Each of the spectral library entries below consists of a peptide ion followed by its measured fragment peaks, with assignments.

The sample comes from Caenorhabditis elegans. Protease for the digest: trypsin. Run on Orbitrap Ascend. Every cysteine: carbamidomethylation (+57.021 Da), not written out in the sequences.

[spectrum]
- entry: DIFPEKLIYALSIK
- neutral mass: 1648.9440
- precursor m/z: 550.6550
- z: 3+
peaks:
1. [120.081 30] immonium F
2. [129.102 8] y1-H2O
3. [130.086 4] y1-NH3
4. [136.076 8] immonium Y
5. [146.096 4]
6. [147.113 8] y1
7. [156.102 4]
8. [201.123 100] a2
9. [227.103 6] internal PE
10. [229.118 17] b2
11. [243.113 4]
12. [260.197 6] y2
13. [261.123 45]
14. [289.118 12]
15. [347.229 7] y3
16. [355.198 9] internal PEK
17. [376.187 3] b3
18. [423.260 4]
19. [425.595 3] y11³⁺
20. [436.186 4]
21. [460.313 7] y4
22. [468.282 5] internal PEKL
23. [474.618 9] y12³⁺
24. [502.265 3] internal FPEK
25. [524.843 3] y9²⁺
26. [531.350 12] y5
27. [552.303 7]
28. [581.365 4] internal PEKLI
29. [637.890 63] y11²⁺
30. [665.387 17]
31. [694.414 33] y6
32. [702.416 4] y12-H2O²⁺
33. [711.424 75] y12²⁺
34. [807.498 14] y7
35. [812.455 37]
36. [843.461 15] b7
37. [920.582 13] y8
38. [956.546 4] b8
39. [1048.677 8] y9
40. [1177.719 5] y10
Probability: 0.99

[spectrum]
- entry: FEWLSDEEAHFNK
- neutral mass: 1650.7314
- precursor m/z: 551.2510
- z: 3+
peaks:
1. [110.071 9] immonium H
2. [120.081 100] immonium F
3. [129.102 19] y1-H2O
4. [130.065 7]
5. [130.086 9] y1-NH3
6. [143.476 14]
7. [147.113 9] y1
8. [159.092 53] immonium W
9. [186.091 13]
10. [249.123 99] a2
11. [255.149 18]
12. [261.156 9] y2
13. [272.176 48] internal WL-CO
14. [277.118 50] b2
15. [300.171 13] internal WL
16. [363.020 38]
17. [408.224 14] y3
18. [453.538 7]
19. [463.198 10] b3
20. [489.247 7]
21. [495.220 8] y8²⁺
22. [538.736 50] y9²⁺
23. [545.287 14] y4
24. [595.278 45] y10²⁺
25. [616.321 14] y5
26. [632.350 59]
27. [669.248 7]
28. [670.798 6]
29. [679.805 26] y11-NH3²⁺
30. [688.317 84] y11²⁺
31. [743.832 13] y12-H2O²⁺
32. [745.362 10] y6
33. [752.841 9] y12²⁺
34. [816.316 6]
35. [874.404 13] y7
36. [989.434 18] y8
37. [1058.453 6] y9-H2O
38. [1059.448 7] y9-H2O+i
39. [1076.464 76] y9
40. [1189.552 13] y10
Probability: 0.99

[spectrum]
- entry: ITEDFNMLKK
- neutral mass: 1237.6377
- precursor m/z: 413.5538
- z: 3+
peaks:
1. [86.096 100] immonium L/I
2. [120.081 33] immonium F
3. [120.566 8]
4. [120.571 9]
5. [129.102 37] y1-H2O
6. [130.086 16] y1-NH3
7. [140.070 15]
8. [142.122 15]
9. [147.113 23] y1
10. [175.119 8]
11. [185.092 12]
12. [187.144 27] a2
13. [203.102 55] internal TE-CO
14. [213.087 7] internal TE-H2O
15. [215.139 12] b2
16. [227.066 6]
17. [231.097 24] internal TE
18. [235.107 9]
19. [242.186 8] internal LK
20. [262.119 10] internal FN
21. [275.208 22] y2
22. [287.988 11]
23. [346.124 15] internal TED
24. [377.145 8] internal DFN
25. [388.291 15] y3
26. [390.724 9] y6²⁺
27. [398.239 16]
28. [401.072 17]
29. [448.238 8] y7²⁺
30. [472.323 8]
31. [503.754 23] y8-H2O²⁺
32. [512.760 14] y8²⁺
33. [519.333 14] y4
34. [563.284 49] y9²⁺
35. [587.352 7]
36. [633.375 20] y5
37. [656.374 7]
38. [780.443 20] y6
39. [895.469 53] y7
40. [1024.512 7] y8
Probability: 0.99